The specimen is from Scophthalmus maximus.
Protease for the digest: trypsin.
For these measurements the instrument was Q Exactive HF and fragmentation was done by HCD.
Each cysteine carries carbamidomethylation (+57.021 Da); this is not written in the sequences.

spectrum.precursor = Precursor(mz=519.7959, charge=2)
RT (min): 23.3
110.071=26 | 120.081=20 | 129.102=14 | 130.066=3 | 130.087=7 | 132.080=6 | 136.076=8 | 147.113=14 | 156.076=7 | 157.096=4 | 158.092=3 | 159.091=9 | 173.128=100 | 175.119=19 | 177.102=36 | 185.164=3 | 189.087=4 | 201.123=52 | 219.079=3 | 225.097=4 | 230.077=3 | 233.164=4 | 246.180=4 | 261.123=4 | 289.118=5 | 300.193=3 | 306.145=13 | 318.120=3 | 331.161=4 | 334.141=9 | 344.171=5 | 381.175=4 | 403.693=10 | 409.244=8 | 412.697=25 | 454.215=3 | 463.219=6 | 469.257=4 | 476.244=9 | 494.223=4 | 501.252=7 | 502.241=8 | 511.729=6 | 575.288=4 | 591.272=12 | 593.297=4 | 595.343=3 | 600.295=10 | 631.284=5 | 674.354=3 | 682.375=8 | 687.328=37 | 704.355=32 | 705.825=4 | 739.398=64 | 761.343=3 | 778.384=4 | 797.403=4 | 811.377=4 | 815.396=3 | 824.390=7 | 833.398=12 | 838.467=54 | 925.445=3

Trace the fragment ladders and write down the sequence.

Converting the precursor at m/z 519.7959 (2+) to neutral mass gives 1037.577 Da.

y-ion series, C-terminus onward, starting at 19.018 (water plus a proton):
y1 147.113: +128.095 = K
y2 246.180: +99.067 = V
y3 409.244: +163.064 = Y
y(n) 595.343: +186.099 = a gap that fits W, or S + V (order open)
y(n) 682.375: +87.032 = S
y(n) 739.398: +57.023 = G
y(n) 838.467: +99.069 = V
The whole peptide (MH+) lies 200.12 above the last y ion, matching a gap that fits L/I + S, or T + V (order open)

b fragments, read from the N-terminus, starting with one proton (1.007):
b2 201.123: +200.116 = a gap that fits L/I + S, or T + V (order open)
b3 300.193: +99.070 = V

What the steps support is {200.116}VGS{186.099}YVK; they leave the rest open.

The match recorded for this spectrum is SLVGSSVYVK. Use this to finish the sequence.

SL accounts for the 200.116 gap (calc. 200.116).
SV accounts for the 186.099 gap (calc. 186.100).
Calculated mass 1037.576 Da; observed 1037.577 Da.

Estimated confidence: 99%
Assignments: 147.113 y1 +K, 246.180 y2 +V, 409.244 y3 +Y, 595.343 y5 +SV, 682.375 y6 +S, 739.398 y7 +G, 838.467 y8 +V, 201.123 b2 +SL, 300.193 b3 +V, 129.102 y1-H2O, 130.087 y1-NH3, 173.128 a2, 157.096 internal-VG, 331.161 internal-VGSS, 136.076 Y immonium
Apparently also in the isolation window: DTHSMFFR, charge 2, m/z 520.73; its peaks: 175.119 y1, 469.257 y3, 600.295 y4, 687.328 y5, 824.390 y6